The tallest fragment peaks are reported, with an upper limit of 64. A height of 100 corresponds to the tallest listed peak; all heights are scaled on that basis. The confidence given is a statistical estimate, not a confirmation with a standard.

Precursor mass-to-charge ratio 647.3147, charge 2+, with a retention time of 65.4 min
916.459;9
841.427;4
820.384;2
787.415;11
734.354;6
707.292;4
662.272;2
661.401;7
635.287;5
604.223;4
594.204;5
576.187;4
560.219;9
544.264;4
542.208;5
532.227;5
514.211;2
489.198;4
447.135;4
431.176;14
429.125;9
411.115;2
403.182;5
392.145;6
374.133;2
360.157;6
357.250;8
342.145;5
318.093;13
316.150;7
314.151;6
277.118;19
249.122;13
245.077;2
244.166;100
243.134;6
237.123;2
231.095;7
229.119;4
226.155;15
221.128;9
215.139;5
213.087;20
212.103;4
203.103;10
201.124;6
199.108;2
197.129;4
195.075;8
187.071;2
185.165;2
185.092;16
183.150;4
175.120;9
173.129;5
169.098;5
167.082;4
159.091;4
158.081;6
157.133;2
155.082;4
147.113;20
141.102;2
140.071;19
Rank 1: ETFEDSDLIPK
P(correct): 99%
Modifications: none
Chemical formula: C57H88N12O22
Precursor error: +1.0 ppm
Intensity explained: 50%
Bonds covered: 6 of 10
Neutral mass: 1292.615 Da
Peak assignments: 147.11 = y1, 244.17 = y2, 357.25 = y3, 787.42 = y7, 916.46 = y8, 231.10 = b2, 226.16 = y2-H2O, 213.09 = b2-H2O, 360.16 = b3-H2O, 489.20 = b4-H2O, 604.22 = b5-H2O, 203.10 = a2, 316.15 = internal SDL, 318.09 = internal DSD, 374.13 = internal FED-H2O, 392.15 = internal FED, 431.18 = internal DSDL, 447.14 = internal EDSD

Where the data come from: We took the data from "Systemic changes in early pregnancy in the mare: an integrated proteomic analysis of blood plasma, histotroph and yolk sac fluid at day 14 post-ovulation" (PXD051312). The material is from Equus caballus. Peptides were produced with trypsin as the protease. Precursor fragmentation: HCD.